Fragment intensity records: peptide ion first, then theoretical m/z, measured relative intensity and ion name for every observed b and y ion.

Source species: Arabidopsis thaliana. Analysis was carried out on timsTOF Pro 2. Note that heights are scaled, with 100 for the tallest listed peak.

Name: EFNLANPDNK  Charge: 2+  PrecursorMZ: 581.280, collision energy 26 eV
[261.156,37] "y_2", [277.118,63] "b_2", [376.183,54] "y_3", [391.161,45] "b_3",
[473.235,38] "y_4", [575.282,46] "b_5", [587.278,30] "y_5", [658.315,100] "y_6",
[771.400,38] "y_7", [885.442,83] "y_8"

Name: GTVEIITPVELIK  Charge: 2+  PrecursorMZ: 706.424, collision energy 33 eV
[387.187,35] "b_4", [500.271,37] "b_5", [502.324,40] "y_4", [613.356,21] "b_6",
[698.445,43] "y_6", [714.403,24] "b_7", [799.492,100] "y_7", [912.576,48] "y_8",
[1025.661,36] "y_9", [1152.651,10] "b_11", [1154.703,11] "y_10"

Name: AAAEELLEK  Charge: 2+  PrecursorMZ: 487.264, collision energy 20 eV
[276.155,10] "y_2", [343.161,15] "b_4", [389.239,9] "y_3", [472.204,12] "b_5",
[502.324,15] "y_4", [585.288,10] "b_6", [631.366,21] "y_5", [698.372,9] "b_7",
[760.409,38] "y_6", [827.415,15] "b_8", [831.446,100] "y_7", [902.483,20] "y_8"

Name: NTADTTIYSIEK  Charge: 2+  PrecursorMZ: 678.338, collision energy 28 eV
[276.155,66] "y_2", [402.162,49] "b_4", [476.271,47] "y_4", [503.210,66] "b_5",
[604.257,34] "b_6", [639.335,83] "y_5", [752.419,69] "y_6", [853.467,72] "y_7",
[880.405,59] "b_8", [954.514,100] "y_8", [1069.541,85] "y_9", [1140.578,50] "y_10"

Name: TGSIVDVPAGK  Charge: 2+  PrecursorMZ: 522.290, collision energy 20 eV
[372.224,59] "y_4", [458.261,100] "b_5", [471.293,50] "y_5", [586.320,44] "y_6",
[672.356,46] "b_7", [685.388,39] "y_7", [798.472,61] "y_8", [885.504,30] "y_9"

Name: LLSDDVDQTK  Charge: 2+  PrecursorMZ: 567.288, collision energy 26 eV
[314.207,47] "b_3", [491.246,37] "y_4", [590.314,34] "y_5", [705.341,10] "y_6",
[820.368,63] "y_7", [907.400,100] "y_8", [1020.484,76] "y_9"

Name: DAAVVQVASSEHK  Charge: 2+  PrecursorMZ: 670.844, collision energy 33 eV
[258.108,100] "b_3", [357.177,47] "b_4", [456.245,37] "b_5", [500.246,34] "y_4",
[587.278,54] "y_5", [658.315,27] "y_6", [683.372,42] "b_7", [754.409,34] "b_8",
[757.384,49] "y_7", [885.442,42] "y_8", [984.511,52] "y_9", [1083.579,28] "y_10"

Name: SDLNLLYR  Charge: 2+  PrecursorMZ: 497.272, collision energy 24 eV
[338.182,64] "y_2", [451.266,69] "y_3", [564.350,56] "y_4", [678.393,38] "y_5",
[791.477,34] "y_6", [906.504,100] "y_7"

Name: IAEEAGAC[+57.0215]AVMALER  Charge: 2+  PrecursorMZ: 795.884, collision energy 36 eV
[417.246,27] "y_3", [443.214,29] "b_4", [488.283,90] "y_4", [514.251,46] "b_5",
[619.323,75] "y_5", [642.309,25] "b_7", [718.392,96] "y_6", [789.429,70] "y_7",
[802.340,40] "b_8", [873.377,30] "b_9", [949.459,100] "y_8", [1020.497,60] "y_9",
[1077.518,68] "y_10", [1148.555,75] "y_11", [1277.598,44] "y_12"

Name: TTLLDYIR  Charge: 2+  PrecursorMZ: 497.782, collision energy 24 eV
[451.266,83] "y_3", [566.293,100] "y_4", [679.377,100] "y_5", [792.461,59] "y_6",
[893.509,50] "y_7"